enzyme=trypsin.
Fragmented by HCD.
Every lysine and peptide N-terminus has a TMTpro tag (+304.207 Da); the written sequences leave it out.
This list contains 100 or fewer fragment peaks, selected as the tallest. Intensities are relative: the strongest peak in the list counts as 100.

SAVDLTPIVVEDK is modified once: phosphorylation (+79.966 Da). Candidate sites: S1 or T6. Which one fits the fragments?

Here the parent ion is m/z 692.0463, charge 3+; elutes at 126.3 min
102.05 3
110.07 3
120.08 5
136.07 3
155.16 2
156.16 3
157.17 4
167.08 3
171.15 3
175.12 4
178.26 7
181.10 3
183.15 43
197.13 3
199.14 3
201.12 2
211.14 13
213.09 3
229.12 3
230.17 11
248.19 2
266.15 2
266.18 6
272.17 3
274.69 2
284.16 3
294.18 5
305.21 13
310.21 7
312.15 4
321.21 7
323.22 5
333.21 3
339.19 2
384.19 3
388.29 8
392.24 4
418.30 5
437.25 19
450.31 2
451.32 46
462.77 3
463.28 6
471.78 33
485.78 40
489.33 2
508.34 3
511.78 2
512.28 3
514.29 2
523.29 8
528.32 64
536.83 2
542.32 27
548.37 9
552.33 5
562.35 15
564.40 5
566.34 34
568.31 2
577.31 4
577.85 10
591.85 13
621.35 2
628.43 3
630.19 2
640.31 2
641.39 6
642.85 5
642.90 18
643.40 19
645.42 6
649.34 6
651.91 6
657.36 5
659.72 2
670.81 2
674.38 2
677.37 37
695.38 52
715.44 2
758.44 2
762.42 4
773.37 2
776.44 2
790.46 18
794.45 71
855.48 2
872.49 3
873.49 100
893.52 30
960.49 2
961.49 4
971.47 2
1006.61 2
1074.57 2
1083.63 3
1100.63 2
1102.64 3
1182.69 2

The site is T6, and the peptide is written SAVDLT[Phospho]PIVVEDK. The site that agrees with b2 at 463.28, b3 at 562.35 and b5 at 790.46 is T6 and not S1.

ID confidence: 0.99
Fragment assignments: 873.49 (b6-H3PO4), 794.45 (y4), 695.38 (y3), 451.32 (y1), 183.15 (int. PI-CO), 677.37 (b4), 566.34 (y2), 893.52 (y5), 790.46 (b5), 562.35 (b3), 305.21 (whole tag), 211.14 (int. PI), 310.21 (int. PIV), 463.28 (b2), 552.33 (y7++), 392.24 (b1), 171.15 (int. VV-CO), 199.14 (int. VV), 1083.63 (b8-H3PO4), 102.05 (immonium E), 229.12 (int. DL), 1006.61 (y6), 971.47 (b6), 1182.69 (b9-H3PO4), 339.19 (y3-H2O++), 201.12 (int. DL-CO), 776.44 (y4-H2O)